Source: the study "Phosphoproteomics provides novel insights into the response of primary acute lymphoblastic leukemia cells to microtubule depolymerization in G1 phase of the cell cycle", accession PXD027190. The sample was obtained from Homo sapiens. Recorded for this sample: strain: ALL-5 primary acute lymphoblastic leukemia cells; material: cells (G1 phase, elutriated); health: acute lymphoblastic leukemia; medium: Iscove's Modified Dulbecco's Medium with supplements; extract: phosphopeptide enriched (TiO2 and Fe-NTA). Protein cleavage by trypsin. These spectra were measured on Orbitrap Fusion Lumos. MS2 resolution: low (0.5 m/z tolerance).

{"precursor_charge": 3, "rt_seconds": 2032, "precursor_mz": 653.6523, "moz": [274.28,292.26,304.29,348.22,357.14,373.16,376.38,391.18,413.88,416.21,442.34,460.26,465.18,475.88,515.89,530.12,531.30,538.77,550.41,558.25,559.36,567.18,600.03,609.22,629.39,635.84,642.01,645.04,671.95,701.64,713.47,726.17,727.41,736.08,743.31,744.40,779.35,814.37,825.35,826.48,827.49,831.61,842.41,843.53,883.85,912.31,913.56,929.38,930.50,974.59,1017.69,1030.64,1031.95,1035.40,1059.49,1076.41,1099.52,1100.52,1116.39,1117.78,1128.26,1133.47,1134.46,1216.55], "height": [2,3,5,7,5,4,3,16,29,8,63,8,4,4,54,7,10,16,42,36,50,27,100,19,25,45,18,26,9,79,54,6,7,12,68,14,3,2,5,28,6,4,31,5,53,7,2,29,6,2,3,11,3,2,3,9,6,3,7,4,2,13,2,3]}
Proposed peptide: (tmt)-ADPSLLGFSVNASS(ph)ER - 0.50; or (tmt)-ADPSLLGFSVNAS(ph)SER - 0.45
The peaks do not settle the modification site.
Protein match: GRB10-interacting GYF protein 2 (GIGYF2, Q6Y7W6) | Protein's organism: Homo sapiens
Ions assigned under the best match: 304.29 y2, 373.16 y3-H3PO4, 413.88 b6++, 416.21 b2 or y8-H3PO4++, 442.34 b7++, 460.26 y4-H3PO4, 465.18 y8++, 515.89 b8++, 531.30 y5-H3PO4, 538.77 y9++, 550.41 b9-H2O++, 558.25 y4, 559.36 b9++, 567.18 y10++, 600.03 b10-H2O++, 609.22 b10++, 629.39 y5, 701.64 b12++, 713.47 b5, 736.08 b13-H2O++, 743.31 y6, 779.35 b14-H3PO4++, 825.35 y7-NH3, 826.48 b6, 827.49 b6 iso1, 842.41 y7, 843.53 y7 iso1, 929.38 y8, 930.50 y8 iso1, 1030.64 b8, 1035.40 y10-H3PO4, 1059.49 y9-NH3, 1076.41 y9, 1117.78 b9, 1133.47 y10, 1134.46 y10 iso1